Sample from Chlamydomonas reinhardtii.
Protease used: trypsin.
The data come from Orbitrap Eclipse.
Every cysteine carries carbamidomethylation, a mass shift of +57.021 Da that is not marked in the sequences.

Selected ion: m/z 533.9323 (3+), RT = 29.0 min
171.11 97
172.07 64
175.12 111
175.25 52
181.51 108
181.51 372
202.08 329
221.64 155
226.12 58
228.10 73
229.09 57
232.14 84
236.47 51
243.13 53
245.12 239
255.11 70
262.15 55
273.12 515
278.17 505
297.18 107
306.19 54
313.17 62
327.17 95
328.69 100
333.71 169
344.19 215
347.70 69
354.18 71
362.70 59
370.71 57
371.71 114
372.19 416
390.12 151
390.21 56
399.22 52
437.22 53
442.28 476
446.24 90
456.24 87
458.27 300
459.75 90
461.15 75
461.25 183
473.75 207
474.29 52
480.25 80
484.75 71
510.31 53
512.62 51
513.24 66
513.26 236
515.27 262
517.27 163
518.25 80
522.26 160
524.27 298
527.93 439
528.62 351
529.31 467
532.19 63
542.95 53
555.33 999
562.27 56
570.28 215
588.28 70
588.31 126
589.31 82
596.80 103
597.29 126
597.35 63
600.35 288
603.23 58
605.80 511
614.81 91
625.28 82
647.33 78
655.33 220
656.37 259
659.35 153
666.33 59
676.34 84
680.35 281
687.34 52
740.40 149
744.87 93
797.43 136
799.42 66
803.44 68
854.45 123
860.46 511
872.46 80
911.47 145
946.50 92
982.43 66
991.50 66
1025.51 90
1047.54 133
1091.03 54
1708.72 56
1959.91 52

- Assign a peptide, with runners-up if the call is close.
  SGGAVANGGGGGGTASPLGR (confidence 0.99)

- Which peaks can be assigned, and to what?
  int GGG (172.07); y1 (175.12); b3 (202.08); y4++ (221.64); int NGG (229.09); y2 (232.14); a4 (245.12); b4-H2O (255.11); b4 (273.12); a5 (344.19); b5-H2O (354.18); y8-H2O++ (370.71); b5 (372.19); y9-H2O++ (399.22); y4 (442.28); y11-H2O++ (456.24); y12-H2O++ (484.75); y13-H2O++ (513.26); y13++ (522.26); p-H2O+++ (527.93); y5 (529.31); y14-H2O++ (570.28); y6 (600.35); y15-H2O++ (605.80); y15++ (614.81); y16-H2O++ (655.33); y8-H2O (740.40); y9-H2O (797.43); y10-H2O (854.45); y10 (872.46); y11-H2O (911.47); b14-H2O (982.43); y13-H2O (1025.51)
Likely also present: RKPQTMGFTPPVSR (3+), giving y2 (262.15); y4 (458.27); b4 (510.31); y5 (555.33); y6 (656.37); b7 (799.42); y7 (803.44); y8 (860.46); b8 (946.50); y9 (991.50); b9 (1047.54)